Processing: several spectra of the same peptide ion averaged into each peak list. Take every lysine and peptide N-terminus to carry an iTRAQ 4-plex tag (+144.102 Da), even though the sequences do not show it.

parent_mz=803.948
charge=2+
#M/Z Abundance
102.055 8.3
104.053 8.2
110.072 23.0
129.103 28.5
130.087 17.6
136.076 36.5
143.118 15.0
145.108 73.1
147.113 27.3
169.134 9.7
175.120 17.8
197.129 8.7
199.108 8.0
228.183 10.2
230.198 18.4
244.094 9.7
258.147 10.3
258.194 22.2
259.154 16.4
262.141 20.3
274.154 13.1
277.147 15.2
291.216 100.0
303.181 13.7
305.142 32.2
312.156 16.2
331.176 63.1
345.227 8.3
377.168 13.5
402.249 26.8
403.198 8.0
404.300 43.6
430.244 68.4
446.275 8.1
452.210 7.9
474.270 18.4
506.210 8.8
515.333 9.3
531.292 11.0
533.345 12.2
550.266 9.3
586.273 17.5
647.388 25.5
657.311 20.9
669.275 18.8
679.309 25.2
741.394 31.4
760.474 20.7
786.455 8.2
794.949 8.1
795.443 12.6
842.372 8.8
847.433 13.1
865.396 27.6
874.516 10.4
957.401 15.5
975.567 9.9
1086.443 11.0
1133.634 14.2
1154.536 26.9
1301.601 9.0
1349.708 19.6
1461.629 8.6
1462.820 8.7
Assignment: ISEGTTNLNEIK (prob. 99%)
Modifications: only the fixed ones; Calculated monoisotopic mass: 1605.8817 Da; Explained intensity: 37%; Bonds covered: 11 of 11; From protein: Structural maintenance of chromosomes protein 3 homolog (PFD0685c, Q8I1U7); Location: 457-468; Organism: Plasmodium falciparum
Peak labels: 291.216 y(1) | 145.108 tag ion | 404.300 y(2) | 647.388 y(4) | 258.194 b(1) | 760.474 y(5) | 1349.708 y(11) | 474.270 b(3) | 230.198 a(1) | 1133.634 y(9) | 847.433 b(7) | 795.443 parent-NH3++ | 533.345 y(3) | 531.292 b(4) | 874.516 y(6) | 975.567 y(7) | 515.333 y(3)-H2O | 102.055 Imm-E | 345.227 b(2) | 446.275 a(3) | 794.949 parent-H2O++

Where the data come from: The biological source of the sample is Plasmodium falciparum. Fragmentation | HCD.